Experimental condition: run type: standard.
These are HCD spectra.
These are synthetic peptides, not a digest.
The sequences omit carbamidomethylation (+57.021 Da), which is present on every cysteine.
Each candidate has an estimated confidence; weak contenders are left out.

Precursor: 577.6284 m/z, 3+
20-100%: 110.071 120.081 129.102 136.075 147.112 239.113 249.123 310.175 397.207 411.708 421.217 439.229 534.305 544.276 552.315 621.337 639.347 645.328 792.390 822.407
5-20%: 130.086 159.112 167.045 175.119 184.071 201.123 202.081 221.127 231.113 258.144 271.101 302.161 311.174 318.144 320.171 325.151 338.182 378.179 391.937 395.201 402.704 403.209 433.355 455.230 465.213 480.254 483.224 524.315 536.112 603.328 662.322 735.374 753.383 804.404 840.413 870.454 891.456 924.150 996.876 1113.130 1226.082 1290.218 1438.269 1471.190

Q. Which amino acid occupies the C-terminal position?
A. K (lysine).

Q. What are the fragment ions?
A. 147.112: y1+ +K, 310.175: y2+ +Y, 397.207: y3+ +S, 544.276: y4+ +F, 645.328: y5+ +T, 792.390: y6+ +F, 891.456: y7+ +V, 239.113: b2+ +HT, 338.182: b3+ +V, 439.229: b4+ +T, 552.315: b5+ +L, 639.347: b6+ +S, 320.171: b6++, 753.383: b7+ +N, 840.413: b8+ +S, 129.102: y1-H2O+, 130.086: y1-NH3+, 421.217: b4-H2O+, 534.305: b5-H2O+, 621.337: b6-H2O+, 311.174: b6-H2O++, 735.374: b7-H2O+, 822.407: b8-H2O+, 411.708: b8-H2O++, 524.315: a5+, 184.071: internal SN-H2O, 201.123: internal TV, 202.081: internal SN, 221.127: internal FT-CO, 231.113: internal FT-H2O, 249.123: internal FT, 483.224: internal FTFS, 110.071: Imm-H, 120.081: Imm-F, 136.075: Imm-Y

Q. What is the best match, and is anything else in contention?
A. HTVTLSNSVFTFSYK 99%

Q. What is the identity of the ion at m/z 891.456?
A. m/z: 891.456 | Ion: y7+ | Description: the last 7 residues (VFTFSYK), charge 1+

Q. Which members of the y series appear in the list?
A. y1, y2, y3, y4, y5, y6 and y7.